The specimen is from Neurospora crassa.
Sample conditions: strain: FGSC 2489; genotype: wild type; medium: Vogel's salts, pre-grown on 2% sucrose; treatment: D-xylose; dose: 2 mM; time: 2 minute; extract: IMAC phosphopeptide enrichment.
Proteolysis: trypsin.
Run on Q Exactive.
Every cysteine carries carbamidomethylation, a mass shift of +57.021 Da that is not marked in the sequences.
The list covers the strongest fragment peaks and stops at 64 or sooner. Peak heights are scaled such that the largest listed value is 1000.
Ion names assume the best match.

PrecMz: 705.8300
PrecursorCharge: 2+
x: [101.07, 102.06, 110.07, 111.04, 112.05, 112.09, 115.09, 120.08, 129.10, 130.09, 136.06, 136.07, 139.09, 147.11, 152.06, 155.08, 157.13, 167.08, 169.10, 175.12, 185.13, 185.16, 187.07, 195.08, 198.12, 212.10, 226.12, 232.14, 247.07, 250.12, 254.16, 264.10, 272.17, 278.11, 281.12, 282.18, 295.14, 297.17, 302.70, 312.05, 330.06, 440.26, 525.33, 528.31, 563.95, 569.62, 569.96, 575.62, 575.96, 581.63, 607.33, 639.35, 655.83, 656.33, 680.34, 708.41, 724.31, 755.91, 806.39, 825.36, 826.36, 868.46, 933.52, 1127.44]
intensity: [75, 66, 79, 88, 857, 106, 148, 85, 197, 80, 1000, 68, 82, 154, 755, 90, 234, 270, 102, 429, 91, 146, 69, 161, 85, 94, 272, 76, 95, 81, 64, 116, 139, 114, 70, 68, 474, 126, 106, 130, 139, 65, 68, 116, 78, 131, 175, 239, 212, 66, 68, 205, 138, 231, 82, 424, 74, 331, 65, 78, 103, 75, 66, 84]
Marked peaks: 101.07 immonium Q | 129.10 y1-H2O | 130.09 y1-NH3 | 147.11 y1 | 185.16 a2 | 282.18 b3-H3PO4 | 528.31 y6 | 708.41 y8-H3PO4 | 806.39 y8 | 933.52 y10-H3PO4
Candidate sequences:
* VIS(ph)PQPT(ph)GGGPLK 0.90
PTMs: phosphorylation on S3 and phosphorylation on T7
Elemental formula: C56H97N15O23P2
Calculated mass: 1409.6357 Da
Share of listed intensity explained: 13%
Cleavages seen: 3 of 12
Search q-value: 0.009
Precursor neutral mass: 1409.645 Da
Stretches of unproven order: V1-Q5, P6-T7, G8-L12